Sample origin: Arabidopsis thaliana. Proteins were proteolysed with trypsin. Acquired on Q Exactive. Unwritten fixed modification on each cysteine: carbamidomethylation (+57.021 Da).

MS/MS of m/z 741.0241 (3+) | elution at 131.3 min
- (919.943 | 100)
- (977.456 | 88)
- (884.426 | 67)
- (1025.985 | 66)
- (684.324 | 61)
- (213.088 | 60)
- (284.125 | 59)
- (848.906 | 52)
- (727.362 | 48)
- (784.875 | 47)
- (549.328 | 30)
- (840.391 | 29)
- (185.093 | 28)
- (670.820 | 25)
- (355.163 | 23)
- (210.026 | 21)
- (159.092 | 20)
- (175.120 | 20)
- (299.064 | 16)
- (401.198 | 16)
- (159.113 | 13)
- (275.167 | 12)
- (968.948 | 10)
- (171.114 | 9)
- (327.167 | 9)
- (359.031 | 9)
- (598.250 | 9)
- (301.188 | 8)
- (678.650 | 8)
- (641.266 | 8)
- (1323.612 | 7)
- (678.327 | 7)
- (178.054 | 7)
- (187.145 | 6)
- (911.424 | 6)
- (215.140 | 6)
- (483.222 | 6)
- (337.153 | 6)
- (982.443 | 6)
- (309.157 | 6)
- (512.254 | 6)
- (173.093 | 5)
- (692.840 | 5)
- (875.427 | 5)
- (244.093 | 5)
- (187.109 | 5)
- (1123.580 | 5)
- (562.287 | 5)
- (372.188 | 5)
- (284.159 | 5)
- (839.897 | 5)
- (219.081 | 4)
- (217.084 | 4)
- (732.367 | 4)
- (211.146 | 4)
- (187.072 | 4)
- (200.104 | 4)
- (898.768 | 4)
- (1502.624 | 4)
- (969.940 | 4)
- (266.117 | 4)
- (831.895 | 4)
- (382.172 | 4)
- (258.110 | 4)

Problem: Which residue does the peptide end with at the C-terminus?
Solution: Arginine (R).

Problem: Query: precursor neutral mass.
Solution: 2220.050 Da, the result of (m/z minus 1.00728) times 3.

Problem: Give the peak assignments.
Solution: b2 (171.11), y1 (175.12), int(PD-CO) (185.09), int(DA) (187.07), int(AQ) (200.10), int(IP) (211.15), int(PD) (213.09), int(QD) (244.09), int(DAA) (258.11), y4 2+ (275.17), int(PDA) (284.13), int(PDAA) (355.16), int(PDAAQ) (483.22), y8 2+ (512.25), y4 (549.33), int(PDAAQD) (598.25), y11 2+ (670.82), y18 3+ (684.32), y12 2+ (727.36), y13 2+ (784.88), y14-H2O 2+ (839.90), y14-NH3 2+ (840.39), y14 2+ (848.91), y15 2+ (884.43), y16-NH3 2+ (911.42), y16 2+ (919.94), y17-NH3 2+ (968.95), y17 2+ (977.46), y18 2+ (1025.99), y11-NH3 (1323.61)

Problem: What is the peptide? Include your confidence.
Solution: GIPDAAQDLSTEMEVDAFRR (near certain)